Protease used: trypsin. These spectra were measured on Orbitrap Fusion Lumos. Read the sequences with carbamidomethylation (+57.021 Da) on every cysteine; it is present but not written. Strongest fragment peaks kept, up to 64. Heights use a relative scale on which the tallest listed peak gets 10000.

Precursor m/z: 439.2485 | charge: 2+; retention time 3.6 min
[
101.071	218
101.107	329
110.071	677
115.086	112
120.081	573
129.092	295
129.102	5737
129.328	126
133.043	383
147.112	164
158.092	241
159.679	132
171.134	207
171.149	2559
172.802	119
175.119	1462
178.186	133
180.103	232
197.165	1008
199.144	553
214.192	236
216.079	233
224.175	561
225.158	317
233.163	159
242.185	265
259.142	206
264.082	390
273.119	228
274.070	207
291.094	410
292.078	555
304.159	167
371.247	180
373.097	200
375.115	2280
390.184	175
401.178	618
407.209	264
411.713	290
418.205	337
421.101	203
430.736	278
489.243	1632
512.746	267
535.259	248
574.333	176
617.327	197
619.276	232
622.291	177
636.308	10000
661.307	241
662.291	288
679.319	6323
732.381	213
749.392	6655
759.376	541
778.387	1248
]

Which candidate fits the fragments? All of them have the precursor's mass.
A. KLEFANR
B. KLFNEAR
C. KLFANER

C, that is, KLFANER.

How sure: 0.99
Peaks accounted for: [(101.107, "a1"), (120.081, "imm F"), (158.092, "y1-17"), (175.119, "y1"), (214.192, "a2"), (224.175, "b2-18"), (225.158, "b2-17"), (242.185, "b2"), (304.159, "y2"), (371.247, "b3-18"), (401.178, "y3-17"), (418.205, "y3"), (430.736, "precursor-17^2"), (489.243, "y4"), (574.333, "b5"), (619.276, "y5-17"), (636.308, "y5"), (749.392, "y6")]